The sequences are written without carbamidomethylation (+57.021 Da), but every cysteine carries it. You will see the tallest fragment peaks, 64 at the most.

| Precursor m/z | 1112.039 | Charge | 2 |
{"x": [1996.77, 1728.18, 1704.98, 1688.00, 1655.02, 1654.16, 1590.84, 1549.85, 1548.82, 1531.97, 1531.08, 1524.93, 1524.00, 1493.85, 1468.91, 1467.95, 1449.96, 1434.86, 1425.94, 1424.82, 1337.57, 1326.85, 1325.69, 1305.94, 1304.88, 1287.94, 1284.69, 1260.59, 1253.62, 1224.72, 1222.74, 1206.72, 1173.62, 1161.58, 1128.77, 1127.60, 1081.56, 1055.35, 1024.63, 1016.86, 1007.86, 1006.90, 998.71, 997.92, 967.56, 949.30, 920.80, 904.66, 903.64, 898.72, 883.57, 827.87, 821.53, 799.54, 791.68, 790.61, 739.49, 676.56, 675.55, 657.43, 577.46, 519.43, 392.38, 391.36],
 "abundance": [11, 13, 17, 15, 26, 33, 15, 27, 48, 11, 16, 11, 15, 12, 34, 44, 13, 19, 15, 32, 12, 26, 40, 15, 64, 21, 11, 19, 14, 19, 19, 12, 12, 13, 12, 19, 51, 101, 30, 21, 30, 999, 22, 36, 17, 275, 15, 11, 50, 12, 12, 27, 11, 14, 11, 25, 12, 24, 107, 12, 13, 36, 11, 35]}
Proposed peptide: NPN(deam)GWWYCQILDGVKPFK
Conf.: good
Mods: deamidation on N3
Formula: C105H147N25O27S
Calculated mass: 2222.0619 Da
Intensity explained: 74%
Backbone bonds with an ion: 12 of 17
Peak assignments: 1006.90 = y16(2+) | 949.30 = y15(2+) | 675.55 = y6 | 1055.35 = y17(2+) | 1304.88 = y11 | 903.64 = y8 | 1548.82 = b12 | 1467.95 = y12 | 519.43 = y4 | 391.36 = y3 | 1468.91 = y12 M+1 | 1654.16 = y13 | 827.87 = y13(2+) | 1549.85 = b12 M+1 | 1655.02 = y13 M+1 | 790.61 = y7 | 676.56 = y6 M+1 | 1016.86 = y9 | 1287.94 = y11-17 | 1305.94 = y11 M+1 | 904.66 = y8 M+1 | 392.38 = y3 M+1 | 791.68 = y7 M+1

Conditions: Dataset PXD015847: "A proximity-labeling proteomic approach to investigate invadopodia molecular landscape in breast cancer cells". Taxon: Homo sapiens. The sample: strain: MDA-MB-231; material: cells; extract: avidin pulldown of biotinylated proteins. Proteins were subjected to digestion with trypsin. What were the spectra measured on? LTQ Orbitrap Velos. Fragments were measured at unit resolution, so match them within 0.5 m/z.